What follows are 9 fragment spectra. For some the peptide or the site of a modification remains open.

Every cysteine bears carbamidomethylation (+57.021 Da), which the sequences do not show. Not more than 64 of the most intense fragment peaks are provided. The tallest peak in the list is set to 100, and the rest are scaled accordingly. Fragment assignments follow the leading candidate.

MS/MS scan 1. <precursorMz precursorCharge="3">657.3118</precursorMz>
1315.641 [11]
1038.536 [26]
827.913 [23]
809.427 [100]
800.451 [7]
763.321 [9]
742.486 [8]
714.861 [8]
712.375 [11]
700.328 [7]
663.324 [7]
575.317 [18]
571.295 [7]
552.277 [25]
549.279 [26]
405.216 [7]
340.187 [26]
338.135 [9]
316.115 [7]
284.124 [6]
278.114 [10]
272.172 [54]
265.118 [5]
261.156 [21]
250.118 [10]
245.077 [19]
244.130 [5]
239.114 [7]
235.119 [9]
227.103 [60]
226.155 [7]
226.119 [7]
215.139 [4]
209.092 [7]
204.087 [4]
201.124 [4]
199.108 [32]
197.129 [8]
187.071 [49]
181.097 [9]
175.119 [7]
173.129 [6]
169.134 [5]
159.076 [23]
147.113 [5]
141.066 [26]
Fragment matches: 147.113 = y1, 261.156 = y2, 575.317 = y5, 712.375 = y6, 809.427 = y7, 405.216 = y7++, 1038.536 = y9, 1315.641 = y11, 714.861 = y12++, 827.913 = y14++, 552.277 = y14+++, 187.071 = b2, 316.115 = b3, 244.130 = y2-NH3, 159.076 = a2, 199.108 = int EP-CO, 209.092 = int EP-H2O, 226.119 = int QP, 227.103 = int EP, 235.119 = int PH, 245.077 = int DE, 250.118 = int NY-CO, 265.118 = int YT, 278.114 = int NY, 340.187 = int PEI, 549.279 = int PHSNI, 663.324 = int PHSNIN
Best candidate: ADEPEINYTQPHSNINK (very strong)
Modified residues: none

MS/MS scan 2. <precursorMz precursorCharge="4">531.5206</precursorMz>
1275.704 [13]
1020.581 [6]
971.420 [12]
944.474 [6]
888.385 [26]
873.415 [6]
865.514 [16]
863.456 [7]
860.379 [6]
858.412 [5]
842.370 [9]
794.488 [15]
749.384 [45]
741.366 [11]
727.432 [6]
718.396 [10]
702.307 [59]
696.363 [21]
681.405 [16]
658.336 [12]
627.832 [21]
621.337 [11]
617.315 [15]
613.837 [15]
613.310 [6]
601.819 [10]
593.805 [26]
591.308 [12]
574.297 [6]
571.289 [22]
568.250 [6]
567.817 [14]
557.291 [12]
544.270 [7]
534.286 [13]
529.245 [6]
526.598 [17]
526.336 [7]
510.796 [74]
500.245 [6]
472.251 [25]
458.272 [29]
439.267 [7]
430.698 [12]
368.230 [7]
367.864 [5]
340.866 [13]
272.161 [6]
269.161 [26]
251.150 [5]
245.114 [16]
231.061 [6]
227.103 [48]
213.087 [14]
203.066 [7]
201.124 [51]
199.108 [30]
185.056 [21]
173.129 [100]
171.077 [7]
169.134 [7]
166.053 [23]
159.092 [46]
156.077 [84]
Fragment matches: 156.077 = y1, 269.161 = y2, 368.230 = y3, 439.267 = y4, 681.405 = y6, 794.488 = y7, 1020.581 = y9, 510.796 = y9++, 340.866 = y9+++, 567.817 = y10++, 231.061 = b2, 500.245 = b4, 702.307 = b6, 888.385 = b7, 251.150 = y2-H2O, 971.420 = b8-H2O, 203.066 = a2, 472.251 = a4, 159.092 = imm(W)
Best candidate: DDIRSDWTNPEINKAVLH (very strong)
Modified residues: none

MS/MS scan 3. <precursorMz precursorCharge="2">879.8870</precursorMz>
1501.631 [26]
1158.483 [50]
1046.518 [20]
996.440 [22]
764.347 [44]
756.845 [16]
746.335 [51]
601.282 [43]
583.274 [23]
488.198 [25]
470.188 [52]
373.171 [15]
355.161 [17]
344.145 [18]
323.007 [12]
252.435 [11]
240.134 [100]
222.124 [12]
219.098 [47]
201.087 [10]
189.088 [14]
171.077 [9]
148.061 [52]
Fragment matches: 148.061 = y1, 219.098 = y2, 1158.483 = y11, 1501.631 = y14, 373.171 = b3, 488.198 = b4, 601.282 = b5, 764.347 = b6, 201.087 = y2-H2O, 240.134 = b2-H2O, 355.161 = b3-H2O, 470.188 = b4-H2O, 583.274 = b5-H2O, 746.335 = b6-H2O, 171.077 = int TS-H2O, 189.088 = int TS, 344.145 = int DDL
Best candidate: EKDDLYKDSSGNTSAE (strong)
Modified residues: none

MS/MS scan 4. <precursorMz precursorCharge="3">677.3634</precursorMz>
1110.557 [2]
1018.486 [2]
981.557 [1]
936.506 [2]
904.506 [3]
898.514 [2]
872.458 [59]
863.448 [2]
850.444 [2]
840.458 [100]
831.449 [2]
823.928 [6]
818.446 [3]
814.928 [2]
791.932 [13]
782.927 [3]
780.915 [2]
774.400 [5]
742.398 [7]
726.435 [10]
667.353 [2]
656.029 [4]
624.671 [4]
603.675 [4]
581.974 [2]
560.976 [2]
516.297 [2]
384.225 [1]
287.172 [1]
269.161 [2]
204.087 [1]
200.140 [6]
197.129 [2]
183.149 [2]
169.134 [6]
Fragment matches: 516.297 = y4, 726.435 = y6, 898.514 = y8, 774.400 = y13++, 823.928 = y14++, 872.458 = y15++, 581.974 = y15+++, 936.506 = y16++, 624.671 = y16+++, 287.172 = b3, 384.225 = b4, 981.557 = y9-CH4SO, 742.398 = y13-CH4SO++, 791.932 = y14-CH4SO++, 814.928 = y14-H2O++, 840.458 = y15-CH4SO++, 863.448 = y15-H2O++, 904.506 = y16-CH4SO++, 269.161 = b3-H2O, 656.029 = p-CH4SO+++
Best candidate: SAKPVSQMRM(+15.99)ATPLLMRP (weak); or SAKPVSQM(+15.99)RMATPLLMRP (weak)
Too few site-determining ions to place the modification firmly.

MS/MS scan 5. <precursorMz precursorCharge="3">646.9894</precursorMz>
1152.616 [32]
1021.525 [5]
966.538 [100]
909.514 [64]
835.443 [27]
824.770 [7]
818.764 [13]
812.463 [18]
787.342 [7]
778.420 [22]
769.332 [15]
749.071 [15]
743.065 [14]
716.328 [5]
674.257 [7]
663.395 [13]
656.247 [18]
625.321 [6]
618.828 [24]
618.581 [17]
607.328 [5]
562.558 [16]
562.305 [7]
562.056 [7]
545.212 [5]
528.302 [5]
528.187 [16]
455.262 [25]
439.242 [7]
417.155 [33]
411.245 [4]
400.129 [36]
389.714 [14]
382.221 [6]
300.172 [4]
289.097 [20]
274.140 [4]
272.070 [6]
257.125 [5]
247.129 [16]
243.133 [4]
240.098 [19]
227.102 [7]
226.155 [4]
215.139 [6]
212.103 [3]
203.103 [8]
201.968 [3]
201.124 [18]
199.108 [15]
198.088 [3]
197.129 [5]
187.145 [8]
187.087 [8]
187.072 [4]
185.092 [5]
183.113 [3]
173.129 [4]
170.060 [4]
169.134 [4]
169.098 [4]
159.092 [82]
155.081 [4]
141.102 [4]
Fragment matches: 247.129 = y2, 528.302 = y5, 812.463 = y8, 909.514 = y9, 455.262 = y9++, 966.538 = y10, 1152.616 = y11, 674.257 = b5, 787.342 = b6, 240.098 = b2-H2O, 400.129 = b3-H2O, 528.187 = b4-H2O, 656.247 = b5-H2O, 769.332 = b6-H2O, 141.102 = int PA-CO, 155.081 = int GP, 169.098 = int PA, 212.103 = int GPG, 257.125 = int QQ, 289.097 = int QC, 300.172 = int LW, 382.221 = int PGAR, 417.155 = int QCQ, 545.212 = int QCQQ, 159.092 = imm(W)
Best candidate: EQCQQLWGPGARPALDL (strong)
Modified residues: only the fixed ones

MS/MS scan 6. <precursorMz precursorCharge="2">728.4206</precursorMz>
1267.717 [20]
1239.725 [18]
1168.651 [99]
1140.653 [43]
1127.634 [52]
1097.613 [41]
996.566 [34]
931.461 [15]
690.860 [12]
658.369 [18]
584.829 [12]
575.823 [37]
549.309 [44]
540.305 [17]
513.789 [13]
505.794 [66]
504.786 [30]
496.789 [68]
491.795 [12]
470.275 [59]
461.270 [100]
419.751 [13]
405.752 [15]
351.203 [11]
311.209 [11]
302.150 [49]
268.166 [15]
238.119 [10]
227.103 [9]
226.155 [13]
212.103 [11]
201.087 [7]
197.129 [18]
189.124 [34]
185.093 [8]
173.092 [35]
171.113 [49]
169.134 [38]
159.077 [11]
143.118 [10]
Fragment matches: 189.124 = y2, 159.077 = b2, 658.369 = b6, 996.566 = b10, 1097.613 = b11, 549.309 = b11++, 1168.651 = b12, 584.829 = b12++, 1267.717 = b13, 171.113 = y2-H2O, 238.119 = b3-H2O, 540.305 = b11-H2O++, 575.823 = b12-H2O++, 1140.653 = a12, 1239.725 = a13, 268.166 = int PGL
Best candidate: ASPVFRAPGLTAVAV (strong)
Modified residues: none

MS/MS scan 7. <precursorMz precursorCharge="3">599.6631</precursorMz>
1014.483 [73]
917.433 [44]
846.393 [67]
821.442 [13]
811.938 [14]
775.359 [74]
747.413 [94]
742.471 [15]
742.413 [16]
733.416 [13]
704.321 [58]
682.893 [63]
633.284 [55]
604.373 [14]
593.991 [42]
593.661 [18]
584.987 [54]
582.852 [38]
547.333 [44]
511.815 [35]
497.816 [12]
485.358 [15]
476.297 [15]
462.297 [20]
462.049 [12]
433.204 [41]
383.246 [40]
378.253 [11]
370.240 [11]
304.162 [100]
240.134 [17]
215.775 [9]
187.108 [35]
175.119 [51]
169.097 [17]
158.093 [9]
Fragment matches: 175.119 = y1, 304.162 = y2, 433.204 = y3, 633.284 = y5, 704.321 = y6, 775.359 = y7, 846.393 = y8, 917.433 = y9, 1014.483 = y10, 476.297 = b9++, 511.815 = b10++, 547.333 = b11++, 582.852 = b12++, 682.893 = b14++, 747.413 = b15++, 811.938 = b16++, 158.093 = y1-NH3, 383.246 = b7-H2O++, 593.661 = p-H2O+++, 593.991 = p-NH3+++, 169.097 = int PA, 240.134 = int PAA
Best candidate: KRRAVATPAAAAAEEER (very strong)
Modified residues: none

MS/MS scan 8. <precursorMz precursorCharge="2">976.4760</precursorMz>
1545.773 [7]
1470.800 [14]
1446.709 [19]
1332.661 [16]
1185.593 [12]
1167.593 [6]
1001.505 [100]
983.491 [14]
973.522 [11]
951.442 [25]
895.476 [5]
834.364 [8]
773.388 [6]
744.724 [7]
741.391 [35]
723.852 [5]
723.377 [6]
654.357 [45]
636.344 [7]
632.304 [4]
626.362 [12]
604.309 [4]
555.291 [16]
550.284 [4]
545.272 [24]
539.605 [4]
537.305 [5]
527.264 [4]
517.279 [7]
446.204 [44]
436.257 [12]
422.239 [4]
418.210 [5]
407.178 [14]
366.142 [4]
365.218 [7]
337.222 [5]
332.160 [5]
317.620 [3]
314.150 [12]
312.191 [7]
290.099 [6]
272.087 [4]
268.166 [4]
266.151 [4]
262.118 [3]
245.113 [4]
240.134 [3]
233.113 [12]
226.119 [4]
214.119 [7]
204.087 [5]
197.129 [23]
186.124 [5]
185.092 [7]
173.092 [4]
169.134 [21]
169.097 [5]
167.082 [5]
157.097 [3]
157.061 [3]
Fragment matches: 233.113 = y2, 407.178 = y4, 951.442 = y9, 186.124 = b2, 555.291 = b7, 654.357 = b8, 741.391 = b9, 1001.505 = b11, 1185.593 = b13, 1332.661 = b14, 1446.709 = b15, 723.852 = b15++, 1545.773 = b16, 773.388 = b16++, 169.097 = b2-NH3, 226.119 = b3-NH3, 636.344 = b8-H2O, 723.377 = b9-H2O, 983.491 = b11-H2O, 1167.593 = b13-H2O, 626.362 = a8, 157.097 = int SP-CO, 167.082 = int SP-H2O, 185.092 = int SP, 214.119 = int NV, 262.118 = int FN, 272.087 = int SSD-H2O, 290.099 = int SSD, 314.150 = int PSF-H2O, 332.160 = int PSF, 446.204 = int PSFN, 545.272 = int PSFNV, 632.304 = int PSFNVS
Best candidate: KGGPGSAVSPYPSFNVSSDV (very strong)
Modified residues: none

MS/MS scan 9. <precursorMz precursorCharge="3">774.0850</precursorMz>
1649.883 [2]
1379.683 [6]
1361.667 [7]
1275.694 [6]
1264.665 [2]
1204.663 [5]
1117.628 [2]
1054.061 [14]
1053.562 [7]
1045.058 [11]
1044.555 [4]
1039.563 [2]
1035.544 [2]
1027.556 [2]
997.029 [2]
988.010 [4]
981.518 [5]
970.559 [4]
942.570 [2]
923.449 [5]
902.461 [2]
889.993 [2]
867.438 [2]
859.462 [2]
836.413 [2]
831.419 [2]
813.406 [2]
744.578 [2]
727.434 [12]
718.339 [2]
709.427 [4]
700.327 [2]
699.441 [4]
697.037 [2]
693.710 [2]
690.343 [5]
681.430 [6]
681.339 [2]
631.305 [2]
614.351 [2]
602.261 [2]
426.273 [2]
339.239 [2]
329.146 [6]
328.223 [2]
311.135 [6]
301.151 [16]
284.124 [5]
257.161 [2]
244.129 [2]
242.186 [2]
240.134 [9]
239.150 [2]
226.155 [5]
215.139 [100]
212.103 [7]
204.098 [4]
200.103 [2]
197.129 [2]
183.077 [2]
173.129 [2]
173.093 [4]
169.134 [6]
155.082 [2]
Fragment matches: 215.139 = y2, 328.223 = y3, 329.146 = b3, 631.305 = b6, 718.339 = b7, 831.419 = b8, 902.461 = b9, 1264.665 = b12, 1379.683 = b13, 690.343 = b13++, 859.462 = b16++, 997.029 = b19++, 1053.562 = b20++, 197.129 = y2-H2O, 1039.563 = y10-NH3, 183.077 = b2-H2O, 311.135 = b3-H2O, 700.327 = b7-H2O, 813.406 = b8-H2O, 1361.667 = b13-H2O, 681.339 = b13-H2O++, 988.010 = b19-H2O++, 1044.555 = b20-H2O++, 1045.058 = b20-NH3++, 173.093 = a2, 301.151 = a3, 200.103 = int AQ, 226.155 = int PK, 242.186 = int KI, 244.129 = int KD, 257.161 = int QK, 339.239 = int PKI, 426.273 = int PKIS, 614.351 = int PKISTS, 1054.061 = b20++ 13C
Best candidate: EAQKSSSIASFKDPKISTSLPV (strong)
Modified residues: none

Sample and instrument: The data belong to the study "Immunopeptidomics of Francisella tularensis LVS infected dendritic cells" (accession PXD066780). The study identifies MHC class II peptides from Francisella tularensis presented by mouse bone marrow-derived dendritic cells infected with the LVS strain or its dsbA deletion mutant, with lipopolysaccharide-stimulated uninfected cells as controls. It also compares the proteomes of in vitro cultured LVS and LVS dsbA mutant bacteria by label-free quantitation. Digestion enzyme: none used. Instrument: Q Exactive.